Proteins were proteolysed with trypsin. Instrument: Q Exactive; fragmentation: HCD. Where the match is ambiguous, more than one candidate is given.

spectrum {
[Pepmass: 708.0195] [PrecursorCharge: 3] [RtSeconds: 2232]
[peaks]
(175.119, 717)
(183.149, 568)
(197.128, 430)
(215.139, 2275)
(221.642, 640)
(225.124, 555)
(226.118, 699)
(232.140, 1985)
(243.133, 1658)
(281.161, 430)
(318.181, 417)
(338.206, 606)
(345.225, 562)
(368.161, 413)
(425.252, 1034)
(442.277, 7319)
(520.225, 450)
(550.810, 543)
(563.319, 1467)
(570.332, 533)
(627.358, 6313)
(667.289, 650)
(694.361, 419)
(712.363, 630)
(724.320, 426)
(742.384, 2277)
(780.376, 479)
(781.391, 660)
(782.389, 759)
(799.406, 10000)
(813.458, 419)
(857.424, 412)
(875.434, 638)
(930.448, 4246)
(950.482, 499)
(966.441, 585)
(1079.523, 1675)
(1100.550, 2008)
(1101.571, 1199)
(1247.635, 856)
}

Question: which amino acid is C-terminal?
R = arginine.

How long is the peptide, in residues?
Residue count: 20.

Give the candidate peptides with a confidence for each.
ELIGPAMYFGLMGDGQPIGR, 99%

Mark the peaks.
y1 at 175.119, y2 at 232.140, y3 at 345.225, y4 at 442.277, y4^2 at 221.642, y5 at 570.332, y6 at 627.358, y7 at 742.384, y8 at 799.406, y9 at 930.448, y11 at 1100.550, b2 at 243.133, b7 at 712.363, b8 at 875.434, b10 at 1079.523, y4-NH3 at 425.252, y8-H2O at 781.391, b2-H2O at 225.124, b3-H2O at 338.206, b6-H2O at 563.319, b7-H2O at 694.361, b8-H2O at 857.424, a2 at 215.139, QP internal at 226.118, FGL internal at 318.181, YFG internal at 368.161, PAMYFG internal at 667.289